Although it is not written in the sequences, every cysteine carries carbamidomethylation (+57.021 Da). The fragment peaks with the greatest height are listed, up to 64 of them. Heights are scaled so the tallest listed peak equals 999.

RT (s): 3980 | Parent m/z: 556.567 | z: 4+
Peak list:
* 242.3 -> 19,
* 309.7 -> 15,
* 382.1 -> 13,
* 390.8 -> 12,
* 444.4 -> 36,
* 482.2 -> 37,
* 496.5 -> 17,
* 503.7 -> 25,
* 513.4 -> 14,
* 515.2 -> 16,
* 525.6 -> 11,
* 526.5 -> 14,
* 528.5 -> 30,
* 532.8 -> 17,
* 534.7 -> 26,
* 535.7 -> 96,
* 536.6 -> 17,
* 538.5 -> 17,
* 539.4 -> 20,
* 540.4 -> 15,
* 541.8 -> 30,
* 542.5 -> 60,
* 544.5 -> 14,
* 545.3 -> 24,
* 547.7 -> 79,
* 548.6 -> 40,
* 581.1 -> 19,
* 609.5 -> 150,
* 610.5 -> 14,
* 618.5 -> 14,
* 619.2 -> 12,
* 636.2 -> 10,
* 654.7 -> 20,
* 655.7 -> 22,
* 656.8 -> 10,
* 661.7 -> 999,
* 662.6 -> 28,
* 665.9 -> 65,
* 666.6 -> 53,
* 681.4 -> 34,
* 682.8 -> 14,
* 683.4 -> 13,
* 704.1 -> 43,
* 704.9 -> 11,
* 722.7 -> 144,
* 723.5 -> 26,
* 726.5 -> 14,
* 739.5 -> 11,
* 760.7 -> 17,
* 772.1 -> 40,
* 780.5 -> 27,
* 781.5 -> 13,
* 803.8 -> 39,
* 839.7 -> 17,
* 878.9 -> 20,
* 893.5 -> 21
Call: IKPENVVIIGARSLDEGERK 99%
Modified residues: none | Calculated mass: 2222.2383 Da | Intensity explained: 58% | Cleavages seen: 7 of 19 | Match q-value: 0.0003 | Protein match: Arginase (rocF, P39138) | Protein positions: 162-181 | Organism: Bacillus subtilis
Peak identities: 661.7 [y18+++], 609.5 [y11++], 722.7 [y13++], 665.9 [y12++], 772.1 [y14++], 681.4 [b6], 780.5 [b7], 545.3 [y9++], 893.5 [b8], 878.9 [y16++], 781.5 [b7 isotope]

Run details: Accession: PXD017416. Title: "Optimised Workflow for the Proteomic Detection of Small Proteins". Source organism: Bacillus subtilis subsp. subtilis str. 168. Sample conditions: strain: 168 trp+; material: cells; extract: Lys-C digest; method: LTQ Orbitrap Elite, CID. Peptides were fragmented with CID. Fragments were measured at unit resolution, so match them within 0.5 m/z.